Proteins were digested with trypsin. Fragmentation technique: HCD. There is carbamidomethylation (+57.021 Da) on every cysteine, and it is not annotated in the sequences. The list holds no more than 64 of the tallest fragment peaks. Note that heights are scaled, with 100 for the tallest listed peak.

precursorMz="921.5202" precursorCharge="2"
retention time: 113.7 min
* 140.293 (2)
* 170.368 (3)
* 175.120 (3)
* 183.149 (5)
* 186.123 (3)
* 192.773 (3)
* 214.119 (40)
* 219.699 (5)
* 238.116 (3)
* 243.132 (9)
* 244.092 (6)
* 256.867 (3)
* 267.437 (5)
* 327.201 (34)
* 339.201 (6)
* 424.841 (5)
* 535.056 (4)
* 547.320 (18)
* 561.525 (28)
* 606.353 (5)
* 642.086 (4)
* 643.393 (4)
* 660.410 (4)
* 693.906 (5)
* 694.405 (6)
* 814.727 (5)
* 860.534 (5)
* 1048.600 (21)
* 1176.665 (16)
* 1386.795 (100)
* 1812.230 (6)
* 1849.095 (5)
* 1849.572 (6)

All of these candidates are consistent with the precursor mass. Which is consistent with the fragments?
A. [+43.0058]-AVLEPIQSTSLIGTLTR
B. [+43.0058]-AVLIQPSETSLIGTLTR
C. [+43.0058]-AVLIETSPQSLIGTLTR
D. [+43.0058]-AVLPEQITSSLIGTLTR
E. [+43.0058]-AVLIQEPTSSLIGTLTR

Option A, [+43.0058]-AVLEPIQSTSLIGTLTR. Matched ions (b and y): 10 for A, 6 for B, 6 for C, 7 for D and 7 for E.

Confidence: 99%
Annotated peaks: 175.120 (y1) | 186.123 (a2) | 214.119 (b2) | 243.132 (int LE) | 327.201 (b3) | 339.201 (int PIQ) | 547.320 (y5) | 660.410 (y6) | 693.906 (y13(2+)) | 694.405 (y13(2+)+i) | 860.534 (y8) | 1048.600 (y10) | 1176.665 (y11) | 1386.795 (y13)